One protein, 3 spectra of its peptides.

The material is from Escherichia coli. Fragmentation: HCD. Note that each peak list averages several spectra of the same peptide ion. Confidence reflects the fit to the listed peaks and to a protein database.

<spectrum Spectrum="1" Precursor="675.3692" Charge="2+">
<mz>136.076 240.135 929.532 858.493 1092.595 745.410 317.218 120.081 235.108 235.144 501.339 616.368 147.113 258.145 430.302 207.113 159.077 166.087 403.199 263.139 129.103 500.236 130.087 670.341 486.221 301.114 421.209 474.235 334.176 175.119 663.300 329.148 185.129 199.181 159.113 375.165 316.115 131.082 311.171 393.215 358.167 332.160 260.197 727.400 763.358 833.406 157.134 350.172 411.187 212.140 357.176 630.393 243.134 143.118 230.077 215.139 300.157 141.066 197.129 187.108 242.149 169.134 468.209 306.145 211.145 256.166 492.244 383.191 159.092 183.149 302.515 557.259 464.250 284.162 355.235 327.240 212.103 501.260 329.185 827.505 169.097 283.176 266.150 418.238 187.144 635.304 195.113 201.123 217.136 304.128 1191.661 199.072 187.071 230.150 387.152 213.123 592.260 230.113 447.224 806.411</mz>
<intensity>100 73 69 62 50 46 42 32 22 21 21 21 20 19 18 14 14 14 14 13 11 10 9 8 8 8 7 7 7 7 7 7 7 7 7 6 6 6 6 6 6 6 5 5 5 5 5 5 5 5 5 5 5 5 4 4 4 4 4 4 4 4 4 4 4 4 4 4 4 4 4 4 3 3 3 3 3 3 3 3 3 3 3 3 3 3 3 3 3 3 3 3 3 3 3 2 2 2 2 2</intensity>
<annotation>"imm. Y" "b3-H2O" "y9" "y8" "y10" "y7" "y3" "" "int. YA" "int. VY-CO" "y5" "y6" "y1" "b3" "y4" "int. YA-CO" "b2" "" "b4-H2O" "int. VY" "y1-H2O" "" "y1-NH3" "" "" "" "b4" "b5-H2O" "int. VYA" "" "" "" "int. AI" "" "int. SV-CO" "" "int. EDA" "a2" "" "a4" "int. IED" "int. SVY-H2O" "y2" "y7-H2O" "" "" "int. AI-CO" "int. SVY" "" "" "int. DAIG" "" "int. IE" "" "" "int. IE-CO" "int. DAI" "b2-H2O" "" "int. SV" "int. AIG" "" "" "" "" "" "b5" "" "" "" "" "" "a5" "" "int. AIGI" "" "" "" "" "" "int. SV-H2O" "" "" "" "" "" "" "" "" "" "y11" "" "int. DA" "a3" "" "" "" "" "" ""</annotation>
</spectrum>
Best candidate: ASVYAIEDAIGIK (high)

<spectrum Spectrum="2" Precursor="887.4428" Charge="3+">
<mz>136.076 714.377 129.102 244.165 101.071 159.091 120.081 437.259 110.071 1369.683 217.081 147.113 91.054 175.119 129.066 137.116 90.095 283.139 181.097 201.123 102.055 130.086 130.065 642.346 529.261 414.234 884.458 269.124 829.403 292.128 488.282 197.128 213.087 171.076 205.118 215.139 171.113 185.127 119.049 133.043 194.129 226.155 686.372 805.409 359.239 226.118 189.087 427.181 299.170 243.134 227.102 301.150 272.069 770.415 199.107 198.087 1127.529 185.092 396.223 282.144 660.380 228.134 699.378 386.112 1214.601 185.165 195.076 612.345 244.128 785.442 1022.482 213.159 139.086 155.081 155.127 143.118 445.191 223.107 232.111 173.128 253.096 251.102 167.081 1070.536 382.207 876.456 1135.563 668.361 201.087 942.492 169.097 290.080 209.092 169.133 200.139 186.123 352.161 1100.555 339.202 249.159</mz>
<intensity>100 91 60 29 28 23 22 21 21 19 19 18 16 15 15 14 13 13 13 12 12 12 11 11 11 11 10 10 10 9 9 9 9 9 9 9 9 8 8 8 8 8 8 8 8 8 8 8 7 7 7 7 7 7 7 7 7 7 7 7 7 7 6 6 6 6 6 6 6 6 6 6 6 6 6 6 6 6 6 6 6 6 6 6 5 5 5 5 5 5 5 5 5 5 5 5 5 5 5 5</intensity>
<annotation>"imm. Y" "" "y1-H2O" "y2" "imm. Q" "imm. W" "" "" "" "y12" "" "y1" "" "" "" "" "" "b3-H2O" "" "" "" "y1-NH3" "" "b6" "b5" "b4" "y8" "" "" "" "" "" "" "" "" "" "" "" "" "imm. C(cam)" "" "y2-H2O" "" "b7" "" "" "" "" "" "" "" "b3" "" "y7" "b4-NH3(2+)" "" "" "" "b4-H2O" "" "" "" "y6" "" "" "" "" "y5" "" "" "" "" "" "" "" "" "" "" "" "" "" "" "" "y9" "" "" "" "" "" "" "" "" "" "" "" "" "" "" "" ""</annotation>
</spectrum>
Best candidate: DGKIDLYQC(+57.02)VVPTTWNASPRDPK (high)

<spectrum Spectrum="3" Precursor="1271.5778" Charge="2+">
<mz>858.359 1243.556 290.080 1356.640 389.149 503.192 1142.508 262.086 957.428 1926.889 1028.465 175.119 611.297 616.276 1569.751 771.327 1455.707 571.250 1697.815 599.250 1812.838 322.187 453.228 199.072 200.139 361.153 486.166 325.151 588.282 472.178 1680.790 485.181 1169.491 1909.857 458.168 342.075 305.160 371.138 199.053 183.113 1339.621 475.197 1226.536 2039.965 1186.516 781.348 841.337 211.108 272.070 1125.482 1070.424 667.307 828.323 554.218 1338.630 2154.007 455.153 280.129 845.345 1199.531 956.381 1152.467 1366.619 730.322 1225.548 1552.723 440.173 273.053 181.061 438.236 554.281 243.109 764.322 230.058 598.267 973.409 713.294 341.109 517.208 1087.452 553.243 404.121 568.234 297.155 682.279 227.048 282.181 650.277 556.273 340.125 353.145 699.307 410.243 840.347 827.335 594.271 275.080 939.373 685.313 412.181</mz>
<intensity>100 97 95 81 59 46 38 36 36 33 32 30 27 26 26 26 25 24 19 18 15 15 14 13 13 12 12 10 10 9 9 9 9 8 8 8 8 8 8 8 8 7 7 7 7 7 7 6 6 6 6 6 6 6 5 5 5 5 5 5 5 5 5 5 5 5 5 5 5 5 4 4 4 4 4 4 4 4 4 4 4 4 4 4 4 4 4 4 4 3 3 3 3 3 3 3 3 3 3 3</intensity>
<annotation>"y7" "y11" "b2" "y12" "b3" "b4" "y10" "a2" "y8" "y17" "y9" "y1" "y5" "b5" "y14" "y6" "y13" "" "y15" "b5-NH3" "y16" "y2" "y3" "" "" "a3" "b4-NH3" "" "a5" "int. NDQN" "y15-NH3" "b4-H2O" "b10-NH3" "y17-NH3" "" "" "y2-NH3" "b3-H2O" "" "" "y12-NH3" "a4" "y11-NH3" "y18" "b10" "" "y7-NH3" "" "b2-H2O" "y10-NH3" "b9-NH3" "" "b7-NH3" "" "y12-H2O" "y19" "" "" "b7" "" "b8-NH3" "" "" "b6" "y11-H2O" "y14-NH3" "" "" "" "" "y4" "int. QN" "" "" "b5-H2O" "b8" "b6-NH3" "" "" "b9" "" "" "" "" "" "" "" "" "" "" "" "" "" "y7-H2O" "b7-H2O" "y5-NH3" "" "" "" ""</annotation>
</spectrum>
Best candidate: C(+57.02)EVNINDQNVITNAVSC(+57.02)GTMFR (high)

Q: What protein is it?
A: Hydrogenase-1 large chain (hyaB, P0ACD8).

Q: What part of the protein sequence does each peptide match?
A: CEVNINDQNVITNAVSCGTMFR (33-54), ASVYAIEDAIGIK (86-98), DGKIDLYQCVVPTTWNASPRDPK (520-542).

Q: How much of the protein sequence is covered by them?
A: Covered: 58 of 597 residues = 10%.